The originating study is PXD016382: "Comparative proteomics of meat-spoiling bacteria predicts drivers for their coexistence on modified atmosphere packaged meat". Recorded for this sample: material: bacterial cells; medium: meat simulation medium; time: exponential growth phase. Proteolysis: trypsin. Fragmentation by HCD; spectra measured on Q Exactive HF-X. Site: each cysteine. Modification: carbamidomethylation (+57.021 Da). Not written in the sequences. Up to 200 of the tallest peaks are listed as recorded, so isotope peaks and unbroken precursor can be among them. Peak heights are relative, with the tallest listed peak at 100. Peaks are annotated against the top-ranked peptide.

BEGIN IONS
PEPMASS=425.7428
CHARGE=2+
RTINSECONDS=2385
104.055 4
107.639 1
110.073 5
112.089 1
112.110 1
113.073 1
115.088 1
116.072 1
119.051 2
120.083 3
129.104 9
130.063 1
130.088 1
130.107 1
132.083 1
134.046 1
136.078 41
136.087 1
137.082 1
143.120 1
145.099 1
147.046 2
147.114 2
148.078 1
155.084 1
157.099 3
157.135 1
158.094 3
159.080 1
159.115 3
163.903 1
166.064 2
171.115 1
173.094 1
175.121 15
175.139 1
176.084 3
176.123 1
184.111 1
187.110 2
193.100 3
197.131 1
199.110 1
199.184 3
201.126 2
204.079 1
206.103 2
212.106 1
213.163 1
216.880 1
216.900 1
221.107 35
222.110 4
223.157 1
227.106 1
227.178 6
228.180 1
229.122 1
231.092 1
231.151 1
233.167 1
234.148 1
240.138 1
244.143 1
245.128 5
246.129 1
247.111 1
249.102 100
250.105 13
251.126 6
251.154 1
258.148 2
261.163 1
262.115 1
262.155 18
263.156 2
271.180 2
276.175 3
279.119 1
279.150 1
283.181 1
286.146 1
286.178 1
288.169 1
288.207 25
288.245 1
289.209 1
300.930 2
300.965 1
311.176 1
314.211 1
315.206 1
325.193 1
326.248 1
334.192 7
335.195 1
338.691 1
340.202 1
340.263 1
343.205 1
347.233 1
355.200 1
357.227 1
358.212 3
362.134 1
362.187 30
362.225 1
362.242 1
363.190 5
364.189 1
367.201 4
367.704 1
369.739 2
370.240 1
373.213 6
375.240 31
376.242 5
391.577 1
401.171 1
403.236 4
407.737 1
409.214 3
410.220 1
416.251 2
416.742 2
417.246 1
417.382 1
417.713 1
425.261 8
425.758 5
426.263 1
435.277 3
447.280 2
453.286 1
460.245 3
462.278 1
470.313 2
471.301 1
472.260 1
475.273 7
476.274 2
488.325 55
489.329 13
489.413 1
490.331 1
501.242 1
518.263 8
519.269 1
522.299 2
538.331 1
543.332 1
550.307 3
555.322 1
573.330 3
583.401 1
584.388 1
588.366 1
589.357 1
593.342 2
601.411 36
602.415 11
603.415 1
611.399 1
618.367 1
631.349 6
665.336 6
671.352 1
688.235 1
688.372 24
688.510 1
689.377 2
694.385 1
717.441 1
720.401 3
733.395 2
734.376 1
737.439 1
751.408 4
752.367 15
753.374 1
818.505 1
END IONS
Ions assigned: 134.046 y1 +D | 409.214 y3 +FK | 522.299 y4 +L | 593.342 y5 +A | 694.385 y6 +T | 751.408 y7 +G | 157.099 b2 +VG | 258.148 b3 +T | 717.441 b7 | 288.169 y5-H2O++ | 338.691 y6-H2O++ | 733.395 y7-H2O | 734.376 y7-NH3 | 367.201 y7-H2O++ | 240.138 b3-H2O | 311.176 b4-H2O | 129.104 a2 | 120.083 F immonium | 130.107 a2 iso1 | 367.704 y7-H2O++ iso1 | 410.220 y3 iso1
Sequence: VGTALFKD (90%)
Formula: C39H63N9O12
Calculated monoisotopic mass: 849.4596 Da
Precursor error: +13.4 ppm
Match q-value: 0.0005
Residues whose order the peaks leave open: F6-K7
Further peaks fit a co-eluting peptide: VSDDFLR [z=2] - 175.121 y1 | 187.110 b2 | 288.207 y2 | 435.277 y3 | 550.307 y4 | 665.336 y5 | 752.367 y6